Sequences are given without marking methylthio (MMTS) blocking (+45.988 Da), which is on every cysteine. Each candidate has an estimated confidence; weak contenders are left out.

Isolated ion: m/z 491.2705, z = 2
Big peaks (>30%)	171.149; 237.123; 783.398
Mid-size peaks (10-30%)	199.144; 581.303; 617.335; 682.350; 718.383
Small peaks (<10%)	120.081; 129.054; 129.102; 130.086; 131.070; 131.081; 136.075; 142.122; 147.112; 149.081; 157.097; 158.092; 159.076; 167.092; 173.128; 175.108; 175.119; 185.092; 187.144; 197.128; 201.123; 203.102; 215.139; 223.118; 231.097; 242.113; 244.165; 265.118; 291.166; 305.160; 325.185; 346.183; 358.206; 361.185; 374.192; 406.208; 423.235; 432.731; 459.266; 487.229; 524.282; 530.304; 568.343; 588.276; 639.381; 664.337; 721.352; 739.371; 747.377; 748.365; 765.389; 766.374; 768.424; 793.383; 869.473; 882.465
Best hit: VVTTGTTFR
Confidence: 99%
Other possibilities: none
Modified residues: none
Calculated mass: 980.5291 Da
Precursor mass error: -2.7 ppm
Intensity explained: 58%
Cleavages seen: 7 of 8
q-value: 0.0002
Cleavage: one end was not made by the enzyme
Fragment ions:
| m/z | ion |
|---|---|
| 120.08 | imm. F |
| 131.08 | TG-CO internal |
| 158.09 | y1-NH3 |
| 159.08 | TG internal |
| 171.15 | a2 |
| 173.13 | VT-CO internal |
| 175.11 | TT-CO internal |
| 175.12 | y1 |
| 185.09 | TT-H2O internal |
| 199.14 | b2 |
| 201.12 | VT internal |
| 203.10 | TT internal |
| 305.16 | y2-NH3 |
| 406.21 | y3-NH3 |
| 423.24 | y3 |
| 432.73 | y8-H2O²⁺ |
| 524.28 | y4 |
| 581.30 | y5 |
| 664.34 | y6-H2O |
| 682.35 | y6 |
| 765.39 | y7-H2O |
| 766.37 | y7-NH3 |
| 783.40 | y7 |
| 882.47 | y8 |

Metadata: Organism of origin: Marchantia polymorpha. Protease used: trypsin. The spectra come from Orbitrap Exploris 480, and fragmentation was by HCD.